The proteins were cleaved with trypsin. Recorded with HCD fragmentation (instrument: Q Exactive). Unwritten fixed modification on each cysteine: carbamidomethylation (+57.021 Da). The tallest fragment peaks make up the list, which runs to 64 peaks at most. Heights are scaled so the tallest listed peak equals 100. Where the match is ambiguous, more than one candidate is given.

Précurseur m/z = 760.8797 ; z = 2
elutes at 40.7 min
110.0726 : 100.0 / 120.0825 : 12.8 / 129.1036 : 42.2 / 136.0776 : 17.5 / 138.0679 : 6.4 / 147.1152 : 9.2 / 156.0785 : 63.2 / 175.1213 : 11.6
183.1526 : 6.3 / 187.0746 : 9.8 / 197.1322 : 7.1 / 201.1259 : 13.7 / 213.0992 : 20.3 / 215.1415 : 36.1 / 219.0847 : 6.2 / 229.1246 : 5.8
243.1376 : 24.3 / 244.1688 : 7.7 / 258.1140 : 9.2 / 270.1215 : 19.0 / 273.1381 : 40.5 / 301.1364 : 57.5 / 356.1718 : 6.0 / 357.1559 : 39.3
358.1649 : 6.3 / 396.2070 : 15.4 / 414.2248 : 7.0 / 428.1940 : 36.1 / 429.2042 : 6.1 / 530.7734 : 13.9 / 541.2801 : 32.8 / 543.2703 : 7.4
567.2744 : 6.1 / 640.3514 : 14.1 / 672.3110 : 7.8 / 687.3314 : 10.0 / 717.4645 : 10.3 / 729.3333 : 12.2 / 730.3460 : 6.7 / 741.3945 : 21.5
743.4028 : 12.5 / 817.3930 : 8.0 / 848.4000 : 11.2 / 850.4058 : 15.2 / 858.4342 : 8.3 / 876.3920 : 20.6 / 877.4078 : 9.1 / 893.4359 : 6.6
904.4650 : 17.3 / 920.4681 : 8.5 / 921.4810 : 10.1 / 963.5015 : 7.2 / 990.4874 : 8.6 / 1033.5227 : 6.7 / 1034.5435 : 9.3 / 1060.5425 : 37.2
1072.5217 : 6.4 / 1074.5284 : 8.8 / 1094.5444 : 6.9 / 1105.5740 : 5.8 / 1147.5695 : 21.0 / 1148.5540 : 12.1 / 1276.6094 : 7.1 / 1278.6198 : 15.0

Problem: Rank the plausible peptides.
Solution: EIMSPLYQDEAPK (firm)

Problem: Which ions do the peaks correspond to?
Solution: y1-H2O at 129.1036, y9 at 1060.5425, a2 at 215.1415, b2 at 243.1376, y10 at 1147.5695, Y immonium at 136.0776, y7 at 850.4058, y11 at 1278.6198, y9++ at 530.7734, y6 at 687.3314, y1 at 147.1152, y2 at 244.1688, y8 at 963.5015, b3-H2O at 356.1718

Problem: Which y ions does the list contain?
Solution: y1, y2, y6, y7, y8, y9, y10 and y11.

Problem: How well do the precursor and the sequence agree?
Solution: The theoretical value, m/z 760.8687, yields a relative error of +14.5 ppm.

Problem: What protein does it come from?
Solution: pre-rRNA 2'-O-ribose RNA methyltransferase FTSJ3 (FTSJ3, Q8IY81), residues 581 to 593.

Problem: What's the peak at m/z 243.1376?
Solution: At m/z 243.1376 the ion is b2, which denotes the first 2 residues (EI), charge 1+.